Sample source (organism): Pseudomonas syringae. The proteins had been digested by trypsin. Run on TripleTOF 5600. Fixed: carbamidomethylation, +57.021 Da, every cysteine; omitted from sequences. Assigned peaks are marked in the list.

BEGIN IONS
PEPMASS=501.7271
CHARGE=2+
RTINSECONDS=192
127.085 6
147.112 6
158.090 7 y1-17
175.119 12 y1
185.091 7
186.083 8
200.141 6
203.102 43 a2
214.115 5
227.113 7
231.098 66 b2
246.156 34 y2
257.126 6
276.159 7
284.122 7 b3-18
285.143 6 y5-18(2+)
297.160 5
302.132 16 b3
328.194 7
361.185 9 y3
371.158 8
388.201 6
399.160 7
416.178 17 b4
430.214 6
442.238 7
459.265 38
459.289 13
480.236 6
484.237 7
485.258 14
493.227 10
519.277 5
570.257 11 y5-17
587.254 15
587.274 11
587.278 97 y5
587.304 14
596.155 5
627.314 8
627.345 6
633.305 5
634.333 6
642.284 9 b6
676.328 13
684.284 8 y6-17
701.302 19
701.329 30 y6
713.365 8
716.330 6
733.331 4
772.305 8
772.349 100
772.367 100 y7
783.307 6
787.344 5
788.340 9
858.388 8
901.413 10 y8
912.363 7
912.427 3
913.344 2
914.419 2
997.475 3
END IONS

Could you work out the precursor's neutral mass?
1001.440 Da [(m/z − 1.00728) × 2].

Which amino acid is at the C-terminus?
R, that is, arginine.

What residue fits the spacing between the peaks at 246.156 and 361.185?
Here the gap is 115.029, a match for aspartate (D) with its residue mass of 115.027.

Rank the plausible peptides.
TEANPEDAR, 0.99